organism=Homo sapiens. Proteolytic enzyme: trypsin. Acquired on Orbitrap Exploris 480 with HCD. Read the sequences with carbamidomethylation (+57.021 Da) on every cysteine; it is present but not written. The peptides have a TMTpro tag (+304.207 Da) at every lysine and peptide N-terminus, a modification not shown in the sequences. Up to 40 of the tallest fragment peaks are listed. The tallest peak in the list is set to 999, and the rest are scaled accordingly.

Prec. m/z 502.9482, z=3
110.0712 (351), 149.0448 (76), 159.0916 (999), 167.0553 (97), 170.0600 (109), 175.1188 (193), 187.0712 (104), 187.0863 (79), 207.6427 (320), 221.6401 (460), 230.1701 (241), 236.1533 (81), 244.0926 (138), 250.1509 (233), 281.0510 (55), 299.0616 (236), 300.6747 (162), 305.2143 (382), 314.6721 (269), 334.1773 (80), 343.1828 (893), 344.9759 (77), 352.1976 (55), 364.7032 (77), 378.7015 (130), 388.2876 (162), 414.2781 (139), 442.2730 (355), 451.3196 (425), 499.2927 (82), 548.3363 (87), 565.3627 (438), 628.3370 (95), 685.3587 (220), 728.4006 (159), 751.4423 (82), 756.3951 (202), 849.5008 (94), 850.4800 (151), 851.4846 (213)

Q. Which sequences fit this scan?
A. HGEGAWNK
P(correct): 0.99
Alternative assignments: nothing close

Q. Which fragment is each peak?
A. H immonium at 110.0712; W immonium at 159.0916; int(GE) at 187.0712; b1 2+ at 221.6401; int(GEG) at 244.0926; b2 2+ at 250.1509; cleaved tag at 305.2143; b3 2+ at 314.6721; b4-H2O 2+ at 334.1773; b4 2+ at 343.1828; b5 2+ at 378.7015; a1 at 414.2781; b1 at 442.2730; y1 at 451.3196; b2 at 499.2927; y2-NH3 at 548.3363; y2 at 565.3627; b3 at 628.3370; b4 at 685.3587; a5 at 728.4006; y3 at 751.4423; b5 at 756.3951

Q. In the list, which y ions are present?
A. y1, y2 and y3.